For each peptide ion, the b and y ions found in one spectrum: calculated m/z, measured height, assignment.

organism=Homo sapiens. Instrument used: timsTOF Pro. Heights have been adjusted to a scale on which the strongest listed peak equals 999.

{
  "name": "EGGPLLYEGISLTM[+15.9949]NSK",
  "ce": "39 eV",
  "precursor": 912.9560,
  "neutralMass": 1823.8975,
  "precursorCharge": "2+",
  "peak_list": [[244.0928, 481, "b3"], [348.1877, 369, "y3"], [454.2296, 999, "b5"], [495.2231, 599, "y4"], [567.3137, 935, "b6"], [596.2708, 401, "y5"], [730.3770, 385, "b7"], [796.3869, 272, "y7"], [859.4196, 294, "b8"], [909.4710, 278, "y8"], [916.4411, 385, "b9"], [966.4924, 486, "y9"], [1029.5251, 353, "b10"], [1095.5350, 214, "y10"], [1258.5984, 337, "y11"], [1371.6825, 102, "y12"]]
}

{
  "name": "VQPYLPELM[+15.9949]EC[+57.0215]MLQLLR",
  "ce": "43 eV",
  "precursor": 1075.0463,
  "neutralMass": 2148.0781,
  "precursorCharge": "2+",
  "peak_list": [[488.2504, 559, "b4"], [529.3456, 421, "y4"], [601.3344, 999, "b5"], [698.3872, 210, "b6"], [933.5009, 638, "y7"], [1209.5789, 506, "y9"], [1376.6224, 217, "b11"]]
}

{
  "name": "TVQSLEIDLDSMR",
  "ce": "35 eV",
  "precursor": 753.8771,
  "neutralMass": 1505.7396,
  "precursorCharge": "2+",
  "peak_list": [[201.1234, 199, "b2"], [329.1819, 675, "b3"], [393.1915, 719, "y3"], [416.2140, 262, "b4"], [508.2184, 417, "y4"], [529.2980, 284, "b5"], [621.3025, 369, "y5"], [658.3406, 383, "b6"], [736.3294, 859, "y6"], [771.4247, 206, "b7"], [849.4135, 999, "y7"], [886.4517, 221, "b8"], [978.4561, 859, "y8"], [1091.5402, 372, "y9"], [1178.5721, 258, "y10"], [1306.6307, 181, "y11"]]
}

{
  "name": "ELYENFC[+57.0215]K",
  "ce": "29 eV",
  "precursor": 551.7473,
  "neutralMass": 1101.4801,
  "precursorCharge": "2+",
  "peak_list": [[307.1435, 868, "y2"], [406.1973, 543, "b3"], [454.2119, 614, "y3"], [568.2548, 657, "y4"], [697.2974, 798, "y5"], [860.3607, 815, "y6"], [973.4448, 999, "y7"]]
}

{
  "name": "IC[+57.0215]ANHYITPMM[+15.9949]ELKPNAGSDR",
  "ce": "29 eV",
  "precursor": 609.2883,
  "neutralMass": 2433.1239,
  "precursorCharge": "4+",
  "peak_list": [[274.1220, 278, "b2"], [298.6341, 242, "b5++"], [345.1591, 120, "b3"], [358.6697, 222, "y7++"], [377.1779, 236, "y3"], [380.1658, 362, "b6++"], [422.7172, 196, "y8++"], [434.1994, 258, "y4"], [436.7078, 164, "b7++"], [459.2020, 290, "b4"], [479.2592, 200, "y9++"], [487.2317, 198, "b8++"], [505.2365, 184, "y5"], [535.7581, 168, "b9++"], [543.7805, 286, "y10++"], [596.2609, 292, "b5"], [617.2982, 176, "y11++"], [619.2794, 164, "y6"], [674.7960, 102, "b11++"], [682.8185, 182, "y12++"], [716.3322, 999, "y7"], [731.3448, 409, "y13++"], [759.3243, 66, "b6"], [781.8687, 274, "y14++"], [838.4108, 160, "y15++"], [844.4272, 240, "y8"], [872.4083, 194, "b7"], [919.9424, 224, "y16++"], [957.5112, 108, "y9"], [965.4547, 174, "b16++"], [973.4560, 224, "b8"], [988.4719, 174, "y17++"], [1086.5538, 230, "y10"], [1201.5493, 62, "b10"], [1233.5892, 90, "y11"]]
}

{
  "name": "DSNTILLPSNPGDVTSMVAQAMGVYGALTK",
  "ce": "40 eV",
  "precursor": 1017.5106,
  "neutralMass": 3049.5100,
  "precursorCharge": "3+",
  "peak_list": [[361.2445, 325, "y3"], [418.1569, 976, "b4"], [489.3031, 589, "y5"], [531.2409, 333, "b5"], [569.7999, 565, "y11++"], [644.3250, 643, "b6"], [652.3665, 573, "y6"], [751.4349, 480, "y7"], [757.4091, 891, "b7"], [808.4564, 999, "y8"], [939.4968, 565, "y9"], [1010.5339, 457, "y10"], [1147.5614, 775, "y23++"], [1260.6455, 589, "y25++"], [1308.6980, 434, "y13"]]
}

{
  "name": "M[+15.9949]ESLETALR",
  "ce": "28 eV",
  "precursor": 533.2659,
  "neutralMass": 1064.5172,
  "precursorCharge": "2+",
  "peak_list": [[359.2401, 599, "y3"], [589.3304, 999, "y5"], [606.2440, 763, "b5"], [702.4145, 500, "y6"], [789.4465, 518, "y7"], [918.4891, 718, "y8"]]
}

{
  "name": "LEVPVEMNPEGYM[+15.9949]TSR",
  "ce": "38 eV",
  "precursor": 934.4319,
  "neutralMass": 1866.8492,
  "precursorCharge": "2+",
  "peak_list": [[243.1339, 968, "b2"], [538.3235, 736, "b5"], [673.2974, 503, "y5"], [798.4066, 999, "b7"], [956.4142, 596, "y8"], [1070.4572, 527, "y9"], [1201.4977, 449, "y10"], [1330.5402, 387, "y11"]]
}

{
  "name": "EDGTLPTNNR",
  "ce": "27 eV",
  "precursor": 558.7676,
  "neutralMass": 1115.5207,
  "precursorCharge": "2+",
  "peak_list": [[403.1460, 469, "b4"], [516.2300, 401, "b5"], [601.3052, 999, "y5"], [714.3893, 503, "y6"], [872.4584, 394, "y8"]]
}

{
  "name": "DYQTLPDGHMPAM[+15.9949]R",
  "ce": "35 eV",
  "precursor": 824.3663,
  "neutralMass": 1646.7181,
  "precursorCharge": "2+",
  "peak_list": [[490.2442, 999, "y4"], [508.2038, 962, "b4"], [621.2847, 833, "y5"], [621.2878, 592, "b5"], [758.3436, 327, "y6"], [815.3651, 530, "y7"], [930.3920, 413, "y8"], [1027.4448, 561, "y9"], [1027.4480, 506, "b9"], [1241.5765, 117, "y11"]]
}

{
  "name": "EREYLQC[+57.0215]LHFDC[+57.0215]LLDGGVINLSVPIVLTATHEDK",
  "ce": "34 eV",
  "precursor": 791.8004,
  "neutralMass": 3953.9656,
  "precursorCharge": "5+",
  "peak_list": [[490.2188, 468, "b7++"], [612.3351, 234, "y11++"], [629.2889, 53, "y5"], [688.8244, 414, "b10++"], [700.3260, 558, "y6"], [705.3854, 441, "y13++"], [746.3379, 388, "b11++"], [761.9274, 420, "y14++"], [801.3737, 303, "y7"], [818.9489, 255, "y15++"], [826.3532, 505, "b12++"], [875.4909, 345, "y16++"], [882.8953, 999, "b13++"], [914.4578, 313, "y8"], [939.4373, 489, "b14++"], [1013.5262, 367, "y9"], [1025.4615, 223, "b16++"], [1053.9722, 845, "b17++"], [1103.5065, 659, "b18++"], [1223.6631, 250, "y11"], [1229.5731, 367, "b9"]]
}